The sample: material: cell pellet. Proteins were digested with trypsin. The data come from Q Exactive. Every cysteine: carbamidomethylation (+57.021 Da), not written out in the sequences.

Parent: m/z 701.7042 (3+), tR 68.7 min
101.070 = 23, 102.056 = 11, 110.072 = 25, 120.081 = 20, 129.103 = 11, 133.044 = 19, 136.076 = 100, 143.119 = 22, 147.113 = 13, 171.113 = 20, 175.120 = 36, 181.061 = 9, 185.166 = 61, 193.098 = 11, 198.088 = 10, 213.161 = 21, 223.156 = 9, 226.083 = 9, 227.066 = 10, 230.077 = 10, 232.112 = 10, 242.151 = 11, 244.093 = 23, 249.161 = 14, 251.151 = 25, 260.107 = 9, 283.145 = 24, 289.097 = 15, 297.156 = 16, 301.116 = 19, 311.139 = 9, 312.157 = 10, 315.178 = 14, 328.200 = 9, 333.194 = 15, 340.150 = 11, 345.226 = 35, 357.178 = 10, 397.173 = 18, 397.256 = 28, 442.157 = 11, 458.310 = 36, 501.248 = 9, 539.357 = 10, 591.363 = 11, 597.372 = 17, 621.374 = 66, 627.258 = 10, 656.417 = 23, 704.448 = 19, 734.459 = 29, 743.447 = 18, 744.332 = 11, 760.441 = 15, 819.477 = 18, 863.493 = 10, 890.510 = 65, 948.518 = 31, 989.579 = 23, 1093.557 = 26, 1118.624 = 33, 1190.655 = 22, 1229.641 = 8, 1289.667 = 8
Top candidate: QDIGACVLQGLSTYSLHLK (secure, 99%)
Modifications: only the fixed ones | Calculated monoisotopic mass: 2102.0830 Da | Mass error: +3.7 ppm | Share of listed intensity explained: 35% | Measured neutral mass: 2102.091 Da
What each peak is: 101.070 [a1], 110.072 [Imm-H], 129.103 [y1-H2O], 133.044 [Imm-C(cam)], 136.076 [Imm-Y], 147.113 [y1], 226.083 [b2-H2O], 227.066 [b2-NH3], 242.151 [int IGA], 244.093 [b2], 289.097 [int GAC], 340.150 [b3-NH3], 357.178 [b3], 397.173 [b4-NH3], 397.256 [y3], 501.248 [int CVLQ], 597.372 [y5], 627.258 [b6-H2O], 744.332 [b7], 760.441 [y6], 948.518 [y8], 1118.624 [y10]
Apparently also in the isolation window: YFSPDNDGIDDELYIGLR, charge 3, m/z 701.33; its peaks: 175.120 [y1], 311.139 [b2], 345.226 [y3], 458.310 [y4], 621.374 [y5], 734.459 [y6], 1093.557 [y9]